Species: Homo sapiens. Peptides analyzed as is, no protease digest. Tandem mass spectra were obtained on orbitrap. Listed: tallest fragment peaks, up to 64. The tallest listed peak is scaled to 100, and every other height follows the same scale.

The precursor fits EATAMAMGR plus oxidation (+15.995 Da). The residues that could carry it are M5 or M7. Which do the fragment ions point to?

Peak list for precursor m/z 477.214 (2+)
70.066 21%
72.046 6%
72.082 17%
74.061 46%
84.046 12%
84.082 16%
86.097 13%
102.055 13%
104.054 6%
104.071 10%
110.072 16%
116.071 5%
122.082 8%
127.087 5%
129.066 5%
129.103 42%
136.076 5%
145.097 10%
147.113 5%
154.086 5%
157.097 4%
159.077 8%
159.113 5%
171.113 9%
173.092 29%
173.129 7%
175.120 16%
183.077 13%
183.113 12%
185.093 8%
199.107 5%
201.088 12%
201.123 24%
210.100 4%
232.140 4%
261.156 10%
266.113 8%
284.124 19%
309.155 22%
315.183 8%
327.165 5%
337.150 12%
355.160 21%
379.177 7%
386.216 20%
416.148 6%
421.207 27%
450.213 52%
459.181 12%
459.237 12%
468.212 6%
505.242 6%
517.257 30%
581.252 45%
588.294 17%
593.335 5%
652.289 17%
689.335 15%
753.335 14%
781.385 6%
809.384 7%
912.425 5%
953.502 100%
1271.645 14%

The site is M7, and the peptide is written EATAMAM(+15.99)GR. The fragment evidence, y3 at 379.177 and y4 at 450.213, agrees with M7 but not with M5.

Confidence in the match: 0.99
Annotated peaks: T immonium at 74.061, E-18 immonium at 84.046, a1 at 102.055, M immonium at 104.054, a2 at 173.092, y1 at 175.120, b2-18 at 183.077, b2 at 201.088, y2 at 232.140, b3-18 at 284.124, b4-18 at 355.160, y3 at 379.177, y4-64 at 386.216, y4 at 450.213, prec-18^2 at 468.212, y5-64 at 517.257, y5 at 581.252, y6-64 at 588.294, y6 at 652.289, y7-64 at 689.335, y7 at 753.335